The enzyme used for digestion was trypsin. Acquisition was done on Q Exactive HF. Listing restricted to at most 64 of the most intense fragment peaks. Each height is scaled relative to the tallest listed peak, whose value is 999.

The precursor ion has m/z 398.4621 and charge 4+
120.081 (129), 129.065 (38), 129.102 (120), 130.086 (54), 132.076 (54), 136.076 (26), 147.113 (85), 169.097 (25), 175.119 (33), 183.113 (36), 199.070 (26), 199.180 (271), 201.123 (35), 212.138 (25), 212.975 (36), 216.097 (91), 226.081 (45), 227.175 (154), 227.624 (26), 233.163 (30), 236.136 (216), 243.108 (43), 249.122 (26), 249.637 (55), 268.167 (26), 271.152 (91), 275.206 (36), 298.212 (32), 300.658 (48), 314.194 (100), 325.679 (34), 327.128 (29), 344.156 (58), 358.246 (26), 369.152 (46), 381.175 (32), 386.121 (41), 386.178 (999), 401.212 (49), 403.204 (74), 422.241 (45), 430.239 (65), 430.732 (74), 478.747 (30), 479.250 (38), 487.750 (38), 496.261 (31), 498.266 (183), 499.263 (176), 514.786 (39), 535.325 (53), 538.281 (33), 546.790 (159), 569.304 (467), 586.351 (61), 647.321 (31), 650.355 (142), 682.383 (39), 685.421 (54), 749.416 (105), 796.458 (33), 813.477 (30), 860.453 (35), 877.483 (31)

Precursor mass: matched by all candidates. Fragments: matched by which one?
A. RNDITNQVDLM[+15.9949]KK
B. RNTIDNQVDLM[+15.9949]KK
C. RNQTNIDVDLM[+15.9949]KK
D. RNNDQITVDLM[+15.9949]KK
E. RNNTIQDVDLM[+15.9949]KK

A: RNDITNQVDLM[+15.9949]KK.

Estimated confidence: confident, 99%
Peaks accounted for: 147.113: y1, 275.206: y2, 422.241: y3, 535.325: y4, 268.167: y4 2+, 650.355: y5, 325.679: y5 2+, 749.416: y6, 877.483: y7, 496.261: y8 2+, 546.790: y9 2+, 271.152: b2, 386.178: b3, 499.263: b4, 300.658: b5 2+, 129.102: y1-H2O, 130.086: y1-NH3, 358.246: y3-CH4SO, 586.351: y5-CH4SO, 685.421: y6-CH4SO, 813.477: y7-CH4SO, 860.453: y7-NH3, 430.239: y7-H2O 2+, 430.732: y7-NH3 2+, 487.750: y8-NH3 2+, 514.786: y9-CH4SO 2+, 538.281: y9-NH3 2+, 369.152: b3-NH3, 216.097: int(TN), 243.108: int(NQ), 344.156: int(TNQ)
Likely co-fragmented peptide: IIAPPER (2+), giving 175.119: y1, 227.175: b2, 298.212: b3, 401.212: y3, 498.266: y4, 569.304: y5, 682.383: y6